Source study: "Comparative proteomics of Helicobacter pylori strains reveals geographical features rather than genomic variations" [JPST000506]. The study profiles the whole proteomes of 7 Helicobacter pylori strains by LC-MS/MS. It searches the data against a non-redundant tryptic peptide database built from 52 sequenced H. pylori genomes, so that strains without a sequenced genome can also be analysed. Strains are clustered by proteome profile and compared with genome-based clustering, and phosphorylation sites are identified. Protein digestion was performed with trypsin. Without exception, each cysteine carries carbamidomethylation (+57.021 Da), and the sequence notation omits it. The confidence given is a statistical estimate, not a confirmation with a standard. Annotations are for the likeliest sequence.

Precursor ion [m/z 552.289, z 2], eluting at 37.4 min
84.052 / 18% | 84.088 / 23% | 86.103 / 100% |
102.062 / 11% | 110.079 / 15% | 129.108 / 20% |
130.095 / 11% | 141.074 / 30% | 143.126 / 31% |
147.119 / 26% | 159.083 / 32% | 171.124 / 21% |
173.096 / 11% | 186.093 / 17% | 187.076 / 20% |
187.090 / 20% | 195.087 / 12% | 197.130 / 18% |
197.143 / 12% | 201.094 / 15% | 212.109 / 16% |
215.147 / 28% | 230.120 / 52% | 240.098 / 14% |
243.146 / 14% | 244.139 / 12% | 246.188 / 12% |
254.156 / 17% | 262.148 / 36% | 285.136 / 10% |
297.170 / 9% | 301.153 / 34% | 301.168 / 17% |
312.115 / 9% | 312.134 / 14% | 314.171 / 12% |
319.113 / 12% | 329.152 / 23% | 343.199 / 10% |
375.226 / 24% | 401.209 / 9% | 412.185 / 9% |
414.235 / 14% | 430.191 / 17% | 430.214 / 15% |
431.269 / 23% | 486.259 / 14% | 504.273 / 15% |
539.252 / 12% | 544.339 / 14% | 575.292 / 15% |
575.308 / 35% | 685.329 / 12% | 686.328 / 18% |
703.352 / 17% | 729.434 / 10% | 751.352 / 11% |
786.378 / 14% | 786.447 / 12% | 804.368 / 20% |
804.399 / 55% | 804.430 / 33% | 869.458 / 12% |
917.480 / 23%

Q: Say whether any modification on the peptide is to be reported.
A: Negative.

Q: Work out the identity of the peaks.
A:
y3 +LDK: 375.226
y4 +E: 504.273
y5 +A: 575.308
y6 +Q: 703.352
y7 +T: 804.399
y8 +I: 917.480
b2 +GE: 187.076
b4 +IT: 401.209
y4-H2O: 486.259
y6-NH3: 686.328

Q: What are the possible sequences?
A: GEITQAELDK
Confidence in the match: 0.99
Next best: none found

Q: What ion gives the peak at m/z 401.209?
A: m/z 401.209 is identified as b4, representing the first 4 residues (GEIT), charge 1+.